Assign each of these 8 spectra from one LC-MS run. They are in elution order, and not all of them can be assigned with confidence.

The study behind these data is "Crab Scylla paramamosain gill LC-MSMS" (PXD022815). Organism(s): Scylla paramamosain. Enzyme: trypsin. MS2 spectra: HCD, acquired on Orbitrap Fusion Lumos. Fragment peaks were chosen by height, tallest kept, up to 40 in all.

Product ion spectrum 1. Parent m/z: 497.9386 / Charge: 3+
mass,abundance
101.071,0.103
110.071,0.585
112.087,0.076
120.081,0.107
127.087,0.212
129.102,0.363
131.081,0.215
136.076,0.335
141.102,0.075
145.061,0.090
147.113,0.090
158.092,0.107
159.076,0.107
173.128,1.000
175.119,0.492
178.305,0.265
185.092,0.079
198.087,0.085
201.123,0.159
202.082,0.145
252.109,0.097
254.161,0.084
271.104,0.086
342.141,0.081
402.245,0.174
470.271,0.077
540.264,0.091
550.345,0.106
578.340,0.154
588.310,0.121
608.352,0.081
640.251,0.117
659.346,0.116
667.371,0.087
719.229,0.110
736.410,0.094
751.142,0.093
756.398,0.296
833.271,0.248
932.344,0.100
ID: SAPRPVQPAADVQR, firm
Modifications: none; Precursor error: -0.9 ppm; Backbone bonds with an ion: 7 of 13; Precursor neutral mass: 1490.794 Da; Order not fixed by the main ion series: S1-A2, P3-V6, A10-D11, V12-Q13
Annotated peaks:
101.071  imm(Q)
112.087  imm(R-NH3)
131.081  a2
158.092  y1-NH3
159.076  b2
175.119  y1
402.245  y3
578.340  int(PRPVQ)
588.310  y5
608.352  b6
659.346  y6
667.371  y12++
736.410  b7
756.398  y7

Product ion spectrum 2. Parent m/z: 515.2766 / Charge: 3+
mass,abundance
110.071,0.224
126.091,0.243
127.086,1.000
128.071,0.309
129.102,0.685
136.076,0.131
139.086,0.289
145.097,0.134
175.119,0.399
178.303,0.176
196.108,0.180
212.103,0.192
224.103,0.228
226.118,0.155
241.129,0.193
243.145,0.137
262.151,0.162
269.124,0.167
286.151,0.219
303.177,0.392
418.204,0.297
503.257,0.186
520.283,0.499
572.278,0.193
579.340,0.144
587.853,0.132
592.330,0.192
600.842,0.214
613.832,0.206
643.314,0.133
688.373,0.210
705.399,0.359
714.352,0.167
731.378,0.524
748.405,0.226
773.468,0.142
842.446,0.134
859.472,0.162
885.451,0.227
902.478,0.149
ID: ATNKPSLATAK(carb)DAGR, speculative; alternatively TFASLAPLLPDDQR, speculative
Precursor neutral mass: 1542.808 Da
Annotated peaks (best match):
145.097  a2
175.119  y1
269.124  b3-H2O
286.151  y3-NH3
303.177  y3
418.204  y4
572.278  y5-NH3
643.314  y6-NH3

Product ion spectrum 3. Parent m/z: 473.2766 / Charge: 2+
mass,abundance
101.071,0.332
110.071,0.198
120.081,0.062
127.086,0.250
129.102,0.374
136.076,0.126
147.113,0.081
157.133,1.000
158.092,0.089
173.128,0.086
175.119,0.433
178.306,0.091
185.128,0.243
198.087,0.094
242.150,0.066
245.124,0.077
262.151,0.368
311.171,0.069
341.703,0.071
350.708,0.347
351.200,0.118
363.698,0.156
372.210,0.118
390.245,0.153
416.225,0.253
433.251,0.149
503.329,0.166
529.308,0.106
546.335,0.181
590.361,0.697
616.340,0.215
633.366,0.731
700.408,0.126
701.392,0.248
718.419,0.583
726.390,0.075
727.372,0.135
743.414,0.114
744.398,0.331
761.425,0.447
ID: ALQSLK(carb)SR, good
Modifications: carbamylation on K6; Precursor error: -1.8 ppm; Backbone bonds with an ion: 6 of 7; Precursor neutral mass: 944.539 Da; Order not fixed by the main ion series: A1-L2
Annotated peaks:
101.071  imm(Q)
157.133  a2
158.092  y1-NH3
175.119  y1
185.128  b2
242.150  int(LQ)
245.124  y2-NH3
262.151  y2
372.210  y6-H2O++
416.225  y3-NH3
433.251  y3
529.308  y4-NH3
546.335  y4
616.340  y5-NH3
633.366  y5
743.414  y6-H2O
744.398  y6-NH3
761.425  y6

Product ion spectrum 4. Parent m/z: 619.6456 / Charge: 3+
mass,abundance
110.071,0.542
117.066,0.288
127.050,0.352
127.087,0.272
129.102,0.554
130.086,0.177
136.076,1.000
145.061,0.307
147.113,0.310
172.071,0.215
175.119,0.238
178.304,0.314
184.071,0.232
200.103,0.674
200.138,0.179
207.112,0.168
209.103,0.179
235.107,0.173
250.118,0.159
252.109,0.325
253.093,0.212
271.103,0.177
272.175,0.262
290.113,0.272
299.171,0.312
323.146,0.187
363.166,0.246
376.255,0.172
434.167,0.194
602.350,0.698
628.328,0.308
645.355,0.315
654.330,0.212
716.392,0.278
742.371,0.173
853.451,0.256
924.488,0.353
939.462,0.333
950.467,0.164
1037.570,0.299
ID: unassigned
Precursor neutral mass: 1855.915 Da

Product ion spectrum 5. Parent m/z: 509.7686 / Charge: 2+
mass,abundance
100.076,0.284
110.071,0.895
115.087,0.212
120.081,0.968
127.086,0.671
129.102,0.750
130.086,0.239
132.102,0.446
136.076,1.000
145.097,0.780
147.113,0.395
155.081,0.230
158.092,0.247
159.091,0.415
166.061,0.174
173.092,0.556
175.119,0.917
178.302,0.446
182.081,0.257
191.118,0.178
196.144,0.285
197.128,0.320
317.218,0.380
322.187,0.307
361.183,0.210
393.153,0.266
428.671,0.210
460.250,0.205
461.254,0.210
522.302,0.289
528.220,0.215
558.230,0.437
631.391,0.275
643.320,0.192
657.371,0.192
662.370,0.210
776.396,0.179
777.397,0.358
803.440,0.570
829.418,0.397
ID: ATGDWK(carb)GLK, speculative
Precursor neutral mass: 1017.523 Da
Annotated peaks:
129.102  y1-H2O
130.086  y1-NH3
145.097  a2
147.113  y1
155.081  b2-H2O
159.091  imm(W)
173.092  b2
317.218  y3
657.371  y5-NH3
829.418  y7-NH3

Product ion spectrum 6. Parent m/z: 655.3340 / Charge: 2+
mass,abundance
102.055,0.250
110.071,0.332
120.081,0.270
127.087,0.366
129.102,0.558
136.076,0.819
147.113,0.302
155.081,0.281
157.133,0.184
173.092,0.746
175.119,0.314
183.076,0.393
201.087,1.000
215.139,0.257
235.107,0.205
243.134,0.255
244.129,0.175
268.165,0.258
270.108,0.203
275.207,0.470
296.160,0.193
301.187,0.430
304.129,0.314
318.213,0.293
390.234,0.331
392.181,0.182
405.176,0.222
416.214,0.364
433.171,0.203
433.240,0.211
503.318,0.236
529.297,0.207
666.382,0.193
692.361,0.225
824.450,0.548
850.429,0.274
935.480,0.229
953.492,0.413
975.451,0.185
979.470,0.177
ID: unassigned
Precursor neutral mass: 1308.653 Da

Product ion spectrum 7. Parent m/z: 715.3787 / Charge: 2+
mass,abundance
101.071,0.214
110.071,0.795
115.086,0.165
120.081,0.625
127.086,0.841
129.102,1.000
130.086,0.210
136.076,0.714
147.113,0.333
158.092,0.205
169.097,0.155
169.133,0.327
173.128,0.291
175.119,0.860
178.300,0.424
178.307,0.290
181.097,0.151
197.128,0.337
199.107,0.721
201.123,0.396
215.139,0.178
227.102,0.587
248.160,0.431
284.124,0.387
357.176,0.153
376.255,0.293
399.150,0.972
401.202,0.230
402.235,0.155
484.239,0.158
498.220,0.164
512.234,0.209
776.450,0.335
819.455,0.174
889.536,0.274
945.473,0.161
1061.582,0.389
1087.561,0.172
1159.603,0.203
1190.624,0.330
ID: unassigned
Precursor neutral mass: 1428.743 Da

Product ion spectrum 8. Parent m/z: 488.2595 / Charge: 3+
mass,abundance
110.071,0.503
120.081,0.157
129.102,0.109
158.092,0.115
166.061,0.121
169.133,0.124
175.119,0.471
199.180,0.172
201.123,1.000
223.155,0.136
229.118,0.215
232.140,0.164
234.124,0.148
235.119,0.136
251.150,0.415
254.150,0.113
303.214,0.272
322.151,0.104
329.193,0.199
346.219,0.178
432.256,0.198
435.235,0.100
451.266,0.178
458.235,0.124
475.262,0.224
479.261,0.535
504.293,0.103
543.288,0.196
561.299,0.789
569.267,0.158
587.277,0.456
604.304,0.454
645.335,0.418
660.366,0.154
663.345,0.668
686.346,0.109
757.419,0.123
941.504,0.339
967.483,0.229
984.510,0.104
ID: DLLHPSPVEEK(carb)R, good
Modifications: carbamylation on K11; Precursor error: -0.6 ppm; Backbone bonds with an ion: 7 of 11; Precursor neutral mass: 1461.757 Da; Order not fixed by the main ion series: D1-L2, L3-H4, P5-S6, P7-V8
Annotated peaks:
110.071  imm(H)
158.092  y1-NH3
175.119  y1
201.123  a2
223.155  int(LH-CO)
229.118  b2
235.119  int(HP)
251.150  int(LH)
322.151  int(HPS)
329.193  y2-NH3
346.219  y2
435.235  int(LHPS)
451.266  a4
458.235  y3-NH3
475.262  y3
479.261  b4
587.277  y4-NH3
604.304  y4
645.335  b6-H2O
663.345  b6
686.346  y5-NH3
967.483  y8-NH3
984.510  y8